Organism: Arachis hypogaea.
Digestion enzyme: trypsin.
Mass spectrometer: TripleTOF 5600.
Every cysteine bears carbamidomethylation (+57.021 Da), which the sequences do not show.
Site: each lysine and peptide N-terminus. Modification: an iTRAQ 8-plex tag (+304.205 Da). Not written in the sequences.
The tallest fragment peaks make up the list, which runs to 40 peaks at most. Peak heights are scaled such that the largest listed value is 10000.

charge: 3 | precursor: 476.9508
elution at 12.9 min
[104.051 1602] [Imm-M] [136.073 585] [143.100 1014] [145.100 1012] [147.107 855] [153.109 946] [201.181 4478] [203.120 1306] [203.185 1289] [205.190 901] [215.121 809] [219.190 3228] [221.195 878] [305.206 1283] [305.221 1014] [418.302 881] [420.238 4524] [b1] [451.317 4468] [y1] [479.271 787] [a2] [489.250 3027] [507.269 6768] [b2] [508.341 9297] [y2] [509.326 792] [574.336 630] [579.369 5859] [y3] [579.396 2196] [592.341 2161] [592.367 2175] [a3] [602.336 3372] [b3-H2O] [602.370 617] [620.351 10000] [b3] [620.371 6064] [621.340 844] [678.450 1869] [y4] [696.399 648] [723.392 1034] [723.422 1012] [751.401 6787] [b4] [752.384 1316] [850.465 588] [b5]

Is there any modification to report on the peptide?
No modification to report.

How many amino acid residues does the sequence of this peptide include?
Residues: 8.

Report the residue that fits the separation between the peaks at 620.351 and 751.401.
gap=131.050; residue=methionine (M); residue mass=131.040

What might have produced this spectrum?
DSLMVAGK (prob. 0.99)